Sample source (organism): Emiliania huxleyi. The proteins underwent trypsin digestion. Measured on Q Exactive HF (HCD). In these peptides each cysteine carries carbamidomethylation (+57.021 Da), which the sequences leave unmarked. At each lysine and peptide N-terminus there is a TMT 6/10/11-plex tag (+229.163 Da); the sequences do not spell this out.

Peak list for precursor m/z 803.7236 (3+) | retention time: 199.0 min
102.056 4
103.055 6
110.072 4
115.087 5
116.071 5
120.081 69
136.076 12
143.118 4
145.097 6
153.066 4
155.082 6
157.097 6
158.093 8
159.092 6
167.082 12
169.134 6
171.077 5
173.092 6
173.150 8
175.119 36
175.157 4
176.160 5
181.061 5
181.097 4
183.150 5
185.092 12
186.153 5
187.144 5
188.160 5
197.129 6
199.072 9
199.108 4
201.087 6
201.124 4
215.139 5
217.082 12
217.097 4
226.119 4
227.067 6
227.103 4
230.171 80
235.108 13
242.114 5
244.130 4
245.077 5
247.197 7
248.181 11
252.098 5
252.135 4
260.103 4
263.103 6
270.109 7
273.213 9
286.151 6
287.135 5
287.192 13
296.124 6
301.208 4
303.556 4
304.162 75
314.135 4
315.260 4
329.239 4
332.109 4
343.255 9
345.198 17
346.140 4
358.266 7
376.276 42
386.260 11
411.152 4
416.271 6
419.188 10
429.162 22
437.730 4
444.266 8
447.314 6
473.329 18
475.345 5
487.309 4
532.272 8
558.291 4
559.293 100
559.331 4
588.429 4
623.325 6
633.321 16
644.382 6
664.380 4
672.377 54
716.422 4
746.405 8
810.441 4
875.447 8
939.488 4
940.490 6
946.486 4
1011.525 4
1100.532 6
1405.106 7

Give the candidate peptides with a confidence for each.
1. DVDLPSEDFDTAELTLDER - confident

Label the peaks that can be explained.
imm(E) at 102.06; imm(F) at 120.08; int(TA-CO) at 145.10; int(TA-H2O) at 155.08; int(PS-CO) at 157.10; y1-NH3 at 158.09; int(PS-H2O) at 167.08; int(TA) at 173.09; y1 at 175.12; int(PS) at 185.09; int(LT-CO) at 187.14; int(LT-H2O) at 197.13; int(SE-H2O) at 199.07; int(AE) at 201.09; int(LT) at 215.14; int(SE) at 217.08; int(ED-H2O) at 227.07; intact tag at 230.17; int(DF-CO) at 235.11; int(ED) at 245.08; int(DF) at 263.10; y2-H2O at 286.15; y2-NH3 at 287.14; int(PSE-H2O) at 296.12; y2 at 304.16; int(PSE) at 314.14; int(SED) at 332.11; b1 at 345.20; a2 at 416.27; y3 at 419.19; int(PSED) at 429.16; b2 at 444.27; y4 at 532.27; b3 at 559.29; y5 at 633.32; a4 at 644.38; b4 at 672.38; y6 at 746.41; y7 at 875.45; y8 at 946.49; b8 at 1100.53

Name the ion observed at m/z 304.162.
Assignment for m/z 304.162: y2, i.e. the last 2 residues (ER), charge 1+.

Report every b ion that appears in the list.
b1, b2, b3, b4 and b8.

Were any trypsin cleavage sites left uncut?
Zero missed sites.